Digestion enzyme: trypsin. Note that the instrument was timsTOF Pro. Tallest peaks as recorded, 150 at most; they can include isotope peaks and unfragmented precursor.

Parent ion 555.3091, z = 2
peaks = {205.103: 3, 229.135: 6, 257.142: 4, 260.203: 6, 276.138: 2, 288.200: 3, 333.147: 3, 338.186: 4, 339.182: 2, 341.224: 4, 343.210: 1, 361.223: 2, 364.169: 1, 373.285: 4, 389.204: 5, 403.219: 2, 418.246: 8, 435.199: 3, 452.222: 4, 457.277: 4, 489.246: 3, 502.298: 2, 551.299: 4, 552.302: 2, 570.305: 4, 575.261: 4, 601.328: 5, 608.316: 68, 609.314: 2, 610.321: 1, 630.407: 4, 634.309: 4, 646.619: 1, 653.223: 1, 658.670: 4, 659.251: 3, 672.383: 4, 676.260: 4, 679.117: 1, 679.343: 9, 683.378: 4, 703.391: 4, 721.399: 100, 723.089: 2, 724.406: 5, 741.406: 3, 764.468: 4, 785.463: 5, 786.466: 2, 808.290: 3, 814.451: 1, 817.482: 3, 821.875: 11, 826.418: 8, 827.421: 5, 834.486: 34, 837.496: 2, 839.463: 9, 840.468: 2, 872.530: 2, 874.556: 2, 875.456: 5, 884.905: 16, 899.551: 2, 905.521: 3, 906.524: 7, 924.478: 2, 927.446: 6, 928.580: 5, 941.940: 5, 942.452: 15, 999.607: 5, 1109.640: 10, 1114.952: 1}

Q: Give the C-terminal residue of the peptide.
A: R, that is, arginine.

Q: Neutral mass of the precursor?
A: 1108.604 Da, from (m/z − 1.00728) × 2.

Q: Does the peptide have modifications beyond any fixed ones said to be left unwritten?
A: Negative.

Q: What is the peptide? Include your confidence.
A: GFAIIGVNYR, confident, 99%

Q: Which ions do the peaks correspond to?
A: 276.138 [b3] | 338.186 [y2] | 435.199 [y3-NH3] | 452.222 [y3] | 502.298 [b5] | 551.299 [y4] | 552.302 [y4 isotope] | 608.316 [y5] | 609.314 [y5 isotope] | 610.321 [y5 2nd isotope] | 721.399 [y6] | 834.486 [y7] | 905.521 [y8]

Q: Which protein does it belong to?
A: Acetyl esterase/lipase (SAMN05444388_10663, A0A1M5PUU5), residues 87 to 96; it is shared, with other genes numbering 1.

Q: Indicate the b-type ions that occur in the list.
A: b3 and b5.